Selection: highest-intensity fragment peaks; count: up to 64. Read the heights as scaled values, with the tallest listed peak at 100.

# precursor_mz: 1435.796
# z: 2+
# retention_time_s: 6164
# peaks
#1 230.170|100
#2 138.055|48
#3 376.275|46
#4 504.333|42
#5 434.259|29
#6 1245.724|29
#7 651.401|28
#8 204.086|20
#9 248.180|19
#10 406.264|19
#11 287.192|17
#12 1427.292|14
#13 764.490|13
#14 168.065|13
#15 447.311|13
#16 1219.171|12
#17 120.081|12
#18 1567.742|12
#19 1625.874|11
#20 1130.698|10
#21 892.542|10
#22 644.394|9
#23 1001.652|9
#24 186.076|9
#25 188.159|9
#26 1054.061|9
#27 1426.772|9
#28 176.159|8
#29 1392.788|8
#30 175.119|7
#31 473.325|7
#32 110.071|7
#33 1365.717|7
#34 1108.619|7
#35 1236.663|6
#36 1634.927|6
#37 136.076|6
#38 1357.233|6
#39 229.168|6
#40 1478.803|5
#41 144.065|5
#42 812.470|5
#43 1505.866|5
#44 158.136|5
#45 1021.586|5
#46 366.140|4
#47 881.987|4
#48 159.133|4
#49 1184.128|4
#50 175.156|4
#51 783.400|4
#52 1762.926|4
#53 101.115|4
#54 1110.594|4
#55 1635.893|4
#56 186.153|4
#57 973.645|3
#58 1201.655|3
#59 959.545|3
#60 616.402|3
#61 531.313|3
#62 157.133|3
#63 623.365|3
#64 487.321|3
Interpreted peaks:
y1 376.275
y2 447.311
y3 504.333
y4 651.401
y5 764.490
y6 892.542
y7 1021.586
y8 1108.619
y9 1236.663
y10 1365.717
y11 1478.803
y12 1625.874
y17(2+) 1219.171
b1 287.192
b2 434.259
b3 531.313
b4 644.394
b5 1001.652
b6 1130.698
b7 1245.724
b8 1392.788
b9 1505.866
b10 1634.927
b11(2+) 881.987
b14(2+) 1054.061
b15(2+) 1110.594
b16(2+) 1184.128
a2 406.264
a4 616.402
precursor-NH3(2+) 1427.292
int PIK[TMT6plex]ED 812.470
imm. F 120.081
intact tag 230.170
Likeliest peptide: [TMT6plex]-GFPIK[TMT6plex]EDFLEQSEQLFGAK[TMT6plex] 0.99
Formula: C125[13C]12H211N26[15N]3O37; Matched intensity: 67%; Protein: Alpha-2-antiplasmin (SERPINF2, P28800); Position in protein: 172-190; Species: Bos taurus; Residues the ladder does not order: none

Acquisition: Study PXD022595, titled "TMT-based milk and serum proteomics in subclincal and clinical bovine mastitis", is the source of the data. The biological material was derived from Bos taurus. The sample: material: serum. The peptides result from digestion with trypsin. The experiment used Q Exactive as its mass spectrometer.